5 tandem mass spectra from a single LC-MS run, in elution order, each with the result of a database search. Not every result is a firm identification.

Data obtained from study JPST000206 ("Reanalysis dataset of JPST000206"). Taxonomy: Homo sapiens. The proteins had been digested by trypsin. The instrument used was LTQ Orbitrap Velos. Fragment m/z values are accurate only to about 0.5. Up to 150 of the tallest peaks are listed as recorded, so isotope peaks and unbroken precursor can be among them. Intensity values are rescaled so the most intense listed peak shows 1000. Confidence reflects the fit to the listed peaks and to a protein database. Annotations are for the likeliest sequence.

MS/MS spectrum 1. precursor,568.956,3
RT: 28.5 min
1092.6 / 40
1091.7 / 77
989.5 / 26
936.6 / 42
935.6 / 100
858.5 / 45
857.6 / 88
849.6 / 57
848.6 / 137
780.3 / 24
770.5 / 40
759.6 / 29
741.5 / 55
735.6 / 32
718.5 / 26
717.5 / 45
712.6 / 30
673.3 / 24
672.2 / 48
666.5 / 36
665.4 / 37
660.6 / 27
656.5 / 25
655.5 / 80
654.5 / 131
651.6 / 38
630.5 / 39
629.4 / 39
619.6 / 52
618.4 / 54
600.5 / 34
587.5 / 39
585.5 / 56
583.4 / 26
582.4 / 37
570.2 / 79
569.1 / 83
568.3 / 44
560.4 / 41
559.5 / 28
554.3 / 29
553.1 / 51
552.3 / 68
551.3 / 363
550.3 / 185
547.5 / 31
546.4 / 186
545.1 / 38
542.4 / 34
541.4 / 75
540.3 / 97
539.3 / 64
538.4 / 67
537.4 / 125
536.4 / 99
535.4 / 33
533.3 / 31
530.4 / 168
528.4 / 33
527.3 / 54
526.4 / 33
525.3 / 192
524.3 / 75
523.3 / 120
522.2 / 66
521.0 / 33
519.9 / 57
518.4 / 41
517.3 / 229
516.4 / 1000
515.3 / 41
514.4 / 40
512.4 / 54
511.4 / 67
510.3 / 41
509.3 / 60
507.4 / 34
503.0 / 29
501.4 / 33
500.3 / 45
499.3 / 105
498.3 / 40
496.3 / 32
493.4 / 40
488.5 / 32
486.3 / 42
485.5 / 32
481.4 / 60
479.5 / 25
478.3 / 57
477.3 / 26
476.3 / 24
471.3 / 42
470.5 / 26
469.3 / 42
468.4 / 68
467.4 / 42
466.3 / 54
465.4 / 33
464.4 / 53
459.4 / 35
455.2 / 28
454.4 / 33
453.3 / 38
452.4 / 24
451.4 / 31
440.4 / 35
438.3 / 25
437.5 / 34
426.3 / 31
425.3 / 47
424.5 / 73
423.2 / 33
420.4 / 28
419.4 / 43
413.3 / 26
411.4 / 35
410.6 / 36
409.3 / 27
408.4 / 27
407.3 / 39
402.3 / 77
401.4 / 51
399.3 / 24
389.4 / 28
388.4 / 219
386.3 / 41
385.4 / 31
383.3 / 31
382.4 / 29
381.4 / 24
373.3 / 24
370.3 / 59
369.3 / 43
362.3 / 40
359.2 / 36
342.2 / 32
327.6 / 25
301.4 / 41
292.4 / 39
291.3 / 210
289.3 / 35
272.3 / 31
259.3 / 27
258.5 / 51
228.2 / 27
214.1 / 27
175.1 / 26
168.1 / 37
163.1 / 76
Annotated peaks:
291.3,y1+ +K(+144.10)
419.4,y2+ +Q
516.4,y3+ +P
464.4,b2+ +(+144.10)-RY
848.6,b6+
935.6,b7+ +S
499.3,y3-NH3+
585.5,y4-H3PO4+
1091.7,b9-H3PO4+
546.4,b9-H3PO4++
536.4,p-H3PO4+++
500.3,y3-NH3+ M+1
517.3,y3+ M+1
849.6,b6+ M+1
936.6,b7+ M+1
1092.6,b9-H3PO4+ M+1
Candidate peptides: {"(+144.10)-RYPSSISSS(+79.97)PQK(+144.10)": "95%"}
Modifications: an iTRAQ 4-plex tag on the N-terminus, phosphorylation on S9 and an iTRAQ 4-plex tag on K12
Elemental formula: C65[13C]6H118N19[15N]2O25P
Matched intensity: 27%
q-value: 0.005
Taxon: Homo sapiens

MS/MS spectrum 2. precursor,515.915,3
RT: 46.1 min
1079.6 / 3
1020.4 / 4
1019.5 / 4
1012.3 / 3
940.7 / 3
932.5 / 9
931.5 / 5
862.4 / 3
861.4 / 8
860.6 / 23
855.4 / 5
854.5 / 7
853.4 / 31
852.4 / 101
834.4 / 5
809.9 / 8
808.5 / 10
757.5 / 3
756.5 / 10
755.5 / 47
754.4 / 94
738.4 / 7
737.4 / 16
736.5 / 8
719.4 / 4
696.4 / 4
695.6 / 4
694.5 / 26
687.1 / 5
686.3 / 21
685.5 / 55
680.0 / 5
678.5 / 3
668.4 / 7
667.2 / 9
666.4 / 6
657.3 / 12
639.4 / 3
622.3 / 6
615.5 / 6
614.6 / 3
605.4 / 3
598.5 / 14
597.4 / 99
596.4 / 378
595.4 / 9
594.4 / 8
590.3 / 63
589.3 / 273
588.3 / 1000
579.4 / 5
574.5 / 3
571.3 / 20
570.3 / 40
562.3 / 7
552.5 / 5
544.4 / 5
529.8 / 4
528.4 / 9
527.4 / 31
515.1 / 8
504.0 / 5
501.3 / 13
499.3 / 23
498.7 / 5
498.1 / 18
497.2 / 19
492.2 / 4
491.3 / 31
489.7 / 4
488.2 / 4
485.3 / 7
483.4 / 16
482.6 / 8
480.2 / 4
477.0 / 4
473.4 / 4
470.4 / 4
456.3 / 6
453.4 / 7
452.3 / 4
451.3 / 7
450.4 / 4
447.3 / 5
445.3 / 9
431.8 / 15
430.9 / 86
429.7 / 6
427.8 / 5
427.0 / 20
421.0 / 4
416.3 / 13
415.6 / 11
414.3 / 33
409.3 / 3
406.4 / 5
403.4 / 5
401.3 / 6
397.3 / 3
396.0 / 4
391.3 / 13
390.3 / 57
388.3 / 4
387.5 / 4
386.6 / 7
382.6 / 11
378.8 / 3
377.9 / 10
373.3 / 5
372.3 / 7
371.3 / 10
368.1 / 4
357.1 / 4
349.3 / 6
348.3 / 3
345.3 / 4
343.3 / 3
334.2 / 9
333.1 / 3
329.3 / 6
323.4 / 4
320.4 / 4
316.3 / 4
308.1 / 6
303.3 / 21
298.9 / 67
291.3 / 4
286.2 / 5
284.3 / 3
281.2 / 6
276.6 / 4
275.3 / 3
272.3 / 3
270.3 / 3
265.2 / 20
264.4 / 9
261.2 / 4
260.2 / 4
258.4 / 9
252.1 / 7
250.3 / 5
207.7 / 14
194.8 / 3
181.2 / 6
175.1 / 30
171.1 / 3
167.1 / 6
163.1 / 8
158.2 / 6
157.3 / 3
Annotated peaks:
175.1,y1+ +R
303.3,y2+ +Q
390.3,y3+ +S
491.3,y4+ +T
588.3,y5+ +P
852.4,y7+ +PS(+79.97)
414.3,b2+ +(+144.10)-LR
527.4,b3+ +L
694.5,b4+ +S(+79.97)
754.4,y7-H3PO4+
596.4,b4-H3PO4+
298.9,b4-H3PO4++
860.6,b6-H3PO4+
430.9,b6-H3PO4++
499.3,a3+
391.3,y3+ M+1
492.2,y4+ M+1
528.4,b3+ M+1
589.3,y5+ M+1
597.4,b4-H3PO4+ M+1
695.6,b4+ M+1
853.4,y7+ M+1
861.4,b6-H3PO4+ M+1
Candidate peptides: {"(+144.10)-LRLS(+79.97)PS(+79.97)PTSQR": "99%"}
Modifications: an iTRAQ 4-plex tag on the N-terminus, phosphorylation on S4 and phosphorylation on S6
Elemental formula: C56[13C]3H106N19[15N]O24P2
Matched intensity: 71%
Taxon: Homo sapiens

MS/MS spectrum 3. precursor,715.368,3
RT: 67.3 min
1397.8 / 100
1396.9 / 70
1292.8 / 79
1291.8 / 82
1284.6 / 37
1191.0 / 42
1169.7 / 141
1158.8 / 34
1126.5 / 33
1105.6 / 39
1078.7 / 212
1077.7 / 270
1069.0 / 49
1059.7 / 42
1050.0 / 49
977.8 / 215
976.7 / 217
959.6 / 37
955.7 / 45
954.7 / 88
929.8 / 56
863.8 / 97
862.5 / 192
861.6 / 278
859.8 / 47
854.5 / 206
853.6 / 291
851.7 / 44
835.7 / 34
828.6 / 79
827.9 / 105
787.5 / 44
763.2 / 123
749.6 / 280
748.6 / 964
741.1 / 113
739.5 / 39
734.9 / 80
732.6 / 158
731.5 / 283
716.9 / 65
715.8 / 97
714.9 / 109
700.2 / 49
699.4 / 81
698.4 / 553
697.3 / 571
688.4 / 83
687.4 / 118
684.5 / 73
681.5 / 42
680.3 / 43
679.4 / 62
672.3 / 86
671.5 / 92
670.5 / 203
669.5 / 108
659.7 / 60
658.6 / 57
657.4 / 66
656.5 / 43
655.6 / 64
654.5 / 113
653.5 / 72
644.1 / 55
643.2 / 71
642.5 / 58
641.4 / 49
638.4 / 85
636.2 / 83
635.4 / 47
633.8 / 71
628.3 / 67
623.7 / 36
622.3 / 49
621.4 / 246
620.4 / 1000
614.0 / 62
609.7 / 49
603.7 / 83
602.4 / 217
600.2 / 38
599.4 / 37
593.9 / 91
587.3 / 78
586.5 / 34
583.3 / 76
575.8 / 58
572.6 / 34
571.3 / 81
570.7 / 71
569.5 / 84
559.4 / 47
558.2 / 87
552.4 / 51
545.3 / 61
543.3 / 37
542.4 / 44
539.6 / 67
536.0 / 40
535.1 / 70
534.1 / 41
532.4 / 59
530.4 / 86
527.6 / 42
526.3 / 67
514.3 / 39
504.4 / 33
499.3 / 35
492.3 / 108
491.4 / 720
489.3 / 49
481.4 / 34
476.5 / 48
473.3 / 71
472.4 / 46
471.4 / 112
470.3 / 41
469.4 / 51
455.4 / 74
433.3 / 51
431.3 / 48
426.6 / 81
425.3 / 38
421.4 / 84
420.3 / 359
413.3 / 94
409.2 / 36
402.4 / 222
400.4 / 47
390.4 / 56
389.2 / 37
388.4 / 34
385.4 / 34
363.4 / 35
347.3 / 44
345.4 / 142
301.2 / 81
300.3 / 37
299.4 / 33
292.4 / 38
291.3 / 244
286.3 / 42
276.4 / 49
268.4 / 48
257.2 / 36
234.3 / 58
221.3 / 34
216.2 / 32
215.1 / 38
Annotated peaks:
291.3,y1+ +K(+144.10)
420.3,y2+ +E
491.4,y3+ +A
620.4,y4+ +E
748.6,y5+ +Q
861.6,y6+ +L
976.7,y7+ +D
1077.7,y8+ +T
828.6,y13++
301.2,b1+ +(+144.10)-R
388.4,b2+ +S
489.3,b3+ +T
954.7,b7+
642.5,b10++ +LTD
763.2,b12++ +LQ
402.4,y2-H2O+
473.3,y3-H2O+
731.5,y5-NH3+
959.6,y7-NH3+
530.4,y8-H2O++
471.4,b3-H2O+
657.4,b5-NH3+
421.4,y2+ M+1
492.3,y3+ M+1
621.4,y4+ M+1
732.6,y5-NH3+ M+1
749.6,y5+ M+1
862.5,y6+ M+1
955.7,b7+ M+1
1078.7,y8+ M+1
Candidate peptides: {"(+144.10)-RSTQGVT(+79.97)LTDLQEAEK(+144.10)": "65%", "(+144.10)-RSTQGVTLT(+79.97)DLQEAEK(+144.10)": "25%", "(+144.10)-RS(+79.97)TQGVTLTDLQEAEK(+144.10)": "5%"}
Same sequence; the site is what is uncertain.
Taxon: Homo sapiens

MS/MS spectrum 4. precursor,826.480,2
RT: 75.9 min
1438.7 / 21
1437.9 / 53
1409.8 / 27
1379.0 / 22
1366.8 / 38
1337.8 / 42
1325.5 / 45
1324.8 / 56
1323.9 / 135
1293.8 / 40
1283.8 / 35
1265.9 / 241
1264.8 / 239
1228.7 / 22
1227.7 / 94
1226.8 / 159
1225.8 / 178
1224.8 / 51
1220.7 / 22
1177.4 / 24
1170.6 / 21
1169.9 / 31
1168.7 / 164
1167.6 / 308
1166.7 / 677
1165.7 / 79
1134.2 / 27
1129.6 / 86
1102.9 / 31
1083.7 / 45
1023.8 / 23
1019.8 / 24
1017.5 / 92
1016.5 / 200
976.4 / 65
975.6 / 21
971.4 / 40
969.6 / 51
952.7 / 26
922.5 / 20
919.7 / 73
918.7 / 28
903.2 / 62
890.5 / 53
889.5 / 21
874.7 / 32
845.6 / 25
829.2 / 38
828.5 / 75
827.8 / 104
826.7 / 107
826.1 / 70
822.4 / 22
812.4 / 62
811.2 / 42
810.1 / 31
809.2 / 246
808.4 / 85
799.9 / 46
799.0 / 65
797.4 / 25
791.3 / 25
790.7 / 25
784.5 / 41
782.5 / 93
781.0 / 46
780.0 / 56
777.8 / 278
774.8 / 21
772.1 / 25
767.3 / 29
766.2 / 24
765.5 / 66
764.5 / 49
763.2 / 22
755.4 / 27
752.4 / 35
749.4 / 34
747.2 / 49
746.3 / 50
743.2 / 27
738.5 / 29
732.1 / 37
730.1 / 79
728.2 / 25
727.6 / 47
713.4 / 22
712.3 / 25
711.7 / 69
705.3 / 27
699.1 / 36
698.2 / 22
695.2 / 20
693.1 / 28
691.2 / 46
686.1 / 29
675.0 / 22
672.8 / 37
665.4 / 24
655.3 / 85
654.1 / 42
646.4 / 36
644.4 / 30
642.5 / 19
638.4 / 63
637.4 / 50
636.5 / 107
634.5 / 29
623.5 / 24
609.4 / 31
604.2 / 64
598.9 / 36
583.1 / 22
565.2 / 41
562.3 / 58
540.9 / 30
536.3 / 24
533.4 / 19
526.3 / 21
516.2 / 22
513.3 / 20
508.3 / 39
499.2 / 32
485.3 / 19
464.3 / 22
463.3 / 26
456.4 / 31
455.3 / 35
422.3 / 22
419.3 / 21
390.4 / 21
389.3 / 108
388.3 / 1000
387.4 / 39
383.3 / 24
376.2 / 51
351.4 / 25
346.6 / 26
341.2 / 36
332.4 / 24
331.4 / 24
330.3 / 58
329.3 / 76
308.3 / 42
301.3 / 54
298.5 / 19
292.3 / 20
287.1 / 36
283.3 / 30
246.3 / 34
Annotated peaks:
388.3,y2+ +PK(+144.10)
1016.5,y7+
1129.6,y8+ +L
1323.9,y10+ +PP
329.3,b2+ +(+144.10)-AL
636.5,b5+ +PPL
1083.7,b9+
1264.8,b10+ +T(+79.97)
665.4,y5-H3PO4+
918.7,y7-H3PO4+
1225.8,y10-H3PO4+
1166.7,b10-H3PO4+
301.3,a2+
777.8,p-H3PO4++
389.3,y2+ M+1
637.4,b5+ M+1
1017.5,y7+ M+1
1167.6,b10-H3PO4+ M+1
1324.8,y10+ M+1
Candidate peptides: {"(+144.10)-ALPPLPRPPT(+79.97)PK(+144.10)": "95%"}
Modifications: an iTRAQ 4-plex tag on the N-terminus, phosphorylation on T10 and an iTRAQ 4-plex tag on K12
Elemental formula: C69[13C]6H127N18[15N]2O19P
Matched intensity: 40%
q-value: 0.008
Taxon: Homo sapiens

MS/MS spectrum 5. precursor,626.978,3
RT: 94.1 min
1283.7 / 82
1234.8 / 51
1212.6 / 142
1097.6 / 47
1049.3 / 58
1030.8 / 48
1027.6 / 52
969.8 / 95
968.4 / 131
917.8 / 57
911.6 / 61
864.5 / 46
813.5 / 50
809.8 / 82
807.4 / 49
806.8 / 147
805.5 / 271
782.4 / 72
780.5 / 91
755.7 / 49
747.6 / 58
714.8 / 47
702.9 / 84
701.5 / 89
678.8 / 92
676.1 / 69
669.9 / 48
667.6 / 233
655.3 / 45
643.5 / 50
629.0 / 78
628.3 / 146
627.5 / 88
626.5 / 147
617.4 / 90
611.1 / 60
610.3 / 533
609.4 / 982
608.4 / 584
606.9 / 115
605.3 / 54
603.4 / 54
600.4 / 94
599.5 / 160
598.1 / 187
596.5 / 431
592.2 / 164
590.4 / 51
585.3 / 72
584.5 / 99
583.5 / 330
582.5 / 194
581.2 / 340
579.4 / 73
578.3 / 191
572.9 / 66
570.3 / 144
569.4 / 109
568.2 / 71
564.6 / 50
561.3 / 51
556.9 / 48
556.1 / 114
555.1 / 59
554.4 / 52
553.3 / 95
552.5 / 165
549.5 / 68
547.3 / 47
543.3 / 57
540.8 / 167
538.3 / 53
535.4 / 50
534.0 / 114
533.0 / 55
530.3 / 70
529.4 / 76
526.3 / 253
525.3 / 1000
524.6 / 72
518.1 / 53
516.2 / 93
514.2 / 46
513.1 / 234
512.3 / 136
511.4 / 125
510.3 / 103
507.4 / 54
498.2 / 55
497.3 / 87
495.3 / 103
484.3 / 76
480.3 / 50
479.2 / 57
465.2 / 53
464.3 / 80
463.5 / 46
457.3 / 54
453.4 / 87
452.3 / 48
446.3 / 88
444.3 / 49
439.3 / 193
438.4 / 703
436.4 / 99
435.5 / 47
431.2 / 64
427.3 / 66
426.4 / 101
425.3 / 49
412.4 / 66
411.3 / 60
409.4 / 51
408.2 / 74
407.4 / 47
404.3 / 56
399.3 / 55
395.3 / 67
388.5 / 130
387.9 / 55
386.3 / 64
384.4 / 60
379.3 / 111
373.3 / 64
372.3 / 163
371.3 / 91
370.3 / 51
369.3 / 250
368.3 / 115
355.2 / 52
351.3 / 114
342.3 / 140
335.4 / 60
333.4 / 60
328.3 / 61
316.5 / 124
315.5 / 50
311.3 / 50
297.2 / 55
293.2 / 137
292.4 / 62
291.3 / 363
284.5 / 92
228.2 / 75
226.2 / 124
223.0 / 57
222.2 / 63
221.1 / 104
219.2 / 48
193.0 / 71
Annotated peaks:
291.3,y1+ +K(+144.10)
438.4,y2+ +F
525.3,y3+ +S
596.5,y4+ +A
667.6,y5+ +A
782.4,y6+ +D
911.6,y7+ +E
676.1,y10++ +PVY(+79.97)
529.4,b4+
1097.6,b8+
1212.6,b9+ +D
606.9,b9++
1283.7,b10+ +A
507.4,y3-H2O+
511.4,b4-H2O+
608.4,b5-H2O+
598.1,b9-H2O++
439.3,y2+ M+1
526.3,y3+ M+1
Candidate peptides: {"(+144.10)-LPSSPVY(+79.97)EDAASFK(+144.10)": "50%", "(+144.10)-LPSS(+79.97)PVYEDAASFK(+144.10)": "35%", "(+144.10)-LPS(+79.97)SPVYEDAASFK(+144.10)": "15%"}
Same sequence; the site is what is uncertain.
Taxon: Homo sapiens